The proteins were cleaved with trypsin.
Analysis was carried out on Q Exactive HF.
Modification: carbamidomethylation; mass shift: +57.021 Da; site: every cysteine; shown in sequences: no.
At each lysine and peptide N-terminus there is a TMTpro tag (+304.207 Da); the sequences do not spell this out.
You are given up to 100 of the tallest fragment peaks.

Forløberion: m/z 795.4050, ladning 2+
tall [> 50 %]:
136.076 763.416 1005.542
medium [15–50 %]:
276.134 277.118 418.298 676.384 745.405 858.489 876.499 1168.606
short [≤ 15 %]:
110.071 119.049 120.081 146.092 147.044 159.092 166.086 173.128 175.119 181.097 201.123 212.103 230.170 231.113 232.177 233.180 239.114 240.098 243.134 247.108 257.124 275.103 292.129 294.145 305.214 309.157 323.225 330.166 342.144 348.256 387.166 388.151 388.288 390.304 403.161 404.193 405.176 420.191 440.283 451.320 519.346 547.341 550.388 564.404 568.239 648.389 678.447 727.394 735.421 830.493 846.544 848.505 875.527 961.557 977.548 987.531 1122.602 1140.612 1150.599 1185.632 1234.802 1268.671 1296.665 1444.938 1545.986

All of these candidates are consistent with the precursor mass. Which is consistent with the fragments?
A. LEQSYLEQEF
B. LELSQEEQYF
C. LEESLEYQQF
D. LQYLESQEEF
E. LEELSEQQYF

C
The counts of b and y ions that match are 3 for A, 4 for B, 10 for C, 2 for D and 6 for E.

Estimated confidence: firm, 99%
Fragment matches:
120.081  F immonium
136.076  Y immonium
166.086  y1
173.128  int(SL-CO)
201.123  int(SL)
243.134  int(LE)
257.124  int(QQ)
276.134  y2-H2O
277.118  y2-NH3
292.129  int(YQ)
294.145  y2
305.214  whole tag
330.166  int(ESL)
390.304  a1
404.193  y3-H2O
405.176  y3-NH3
418.298  b1
420.191  int(YQQ)
519.346  a2
547.341  b2
568.239  y4-NH3
648.389  a3
676.384  b3
735.421  a4
745.405  b4-H2O
763.416  b4
848.505  a5
858.489  b5-H2O
876.499  b5
977.548  a6
987.531  b6-H2O
1005.542  b6
1140.612  a7
1150.599  b7-H2O
1168.606  b7
1268.671  a8
1296.665  b8